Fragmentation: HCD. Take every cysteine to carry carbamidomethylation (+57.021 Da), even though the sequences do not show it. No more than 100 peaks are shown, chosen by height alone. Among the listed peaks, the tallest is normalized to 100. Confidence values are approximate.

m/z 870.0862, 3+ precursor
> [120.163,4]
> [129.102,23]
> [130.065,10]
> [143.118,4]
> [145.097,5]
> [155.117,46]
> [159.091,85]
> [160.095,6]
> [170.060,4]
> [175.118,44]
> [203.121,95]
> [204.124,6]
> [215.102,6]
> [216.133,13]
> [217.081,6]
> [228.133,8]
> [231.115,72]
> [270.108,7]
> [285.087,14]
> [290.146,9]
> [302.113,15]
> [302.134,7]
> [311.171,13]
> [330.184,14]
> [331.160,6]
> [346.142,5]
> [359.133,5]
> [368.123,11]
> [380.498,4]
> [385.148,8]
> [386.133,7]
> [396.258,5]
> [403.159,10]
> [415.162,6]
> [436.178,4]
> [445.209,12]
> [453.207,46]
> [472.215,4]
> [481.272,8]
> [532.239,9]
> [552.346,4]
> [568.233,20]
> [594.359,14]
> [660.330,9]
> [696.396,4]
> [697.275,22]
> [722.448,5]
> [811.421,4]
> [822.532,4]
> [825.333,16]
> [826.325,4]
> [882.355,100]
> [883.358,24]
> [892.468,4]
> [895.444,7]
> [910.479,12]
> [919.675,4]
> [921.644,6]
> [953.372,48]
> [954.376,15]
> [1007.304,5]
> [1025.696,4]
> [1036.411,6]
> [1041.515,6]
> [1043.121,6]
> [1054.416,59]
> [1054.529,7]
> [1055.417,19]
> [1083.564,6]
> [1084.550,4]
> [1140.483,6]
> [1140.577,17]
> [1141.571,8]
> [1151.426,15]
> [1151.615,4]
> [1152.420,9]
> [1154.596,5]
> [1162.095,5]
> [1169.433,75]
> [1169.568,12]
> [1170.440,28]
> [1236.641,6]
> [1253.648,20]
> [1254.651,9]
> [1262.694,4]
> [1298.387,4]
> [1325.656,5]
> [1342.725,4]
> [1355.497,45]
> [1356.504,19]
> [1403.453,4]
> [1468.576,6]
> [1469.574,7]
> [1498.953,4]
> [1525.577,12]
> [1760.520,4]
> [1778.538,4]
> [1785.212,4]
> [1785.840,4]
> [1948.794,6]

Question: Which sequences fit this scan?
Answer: VMVDSKPVNLGLWDTAGQEDYDR
Estimated confidence: 0.99

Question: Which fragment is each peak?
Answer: 175.12 = y1, 290.15 = y2, 453.21 = y3, 568.23 = y4, 697.28 = y5, 825.33 = y6, 882.36 = y7, 231.12 = b2, 330.18 = b3, 445.21 = b4, 532.24 = b5, 660.33 = b6, 436.18 = y3-NH3, 203.12 = a2, 215.10 = int VD, 216.13 = int SK, 217.08 = int DT, 228.13 = int NL, 302.11 = int WD, 302.13 = int VDS, 311.17 = int PVN, 331.16 = int DSK, 346.14 = int MVD, 385.15 = int WDT-H2O, 403.16 = int WDT, 472.22 = int GLWD, 481.27 = int PVNLG, 594.36 = int PVNLGL, 159.09 = imm. W, 160.10 = imm. W 13C, 204.12 = a2 13C, 883.36 = y7 13C

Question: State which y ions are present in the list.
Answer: y1, y2, y3, y4, y5, y6 and y7.

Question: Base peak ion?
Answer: For m/z 882.355, the assignment is y7: the last 7 residues (GQEDYDR), charge 1+.

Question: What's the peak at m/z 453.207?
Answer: You are looking at y3 at m/z 453.207, which corresponds to the last 3 residues (YDR), charge 1+.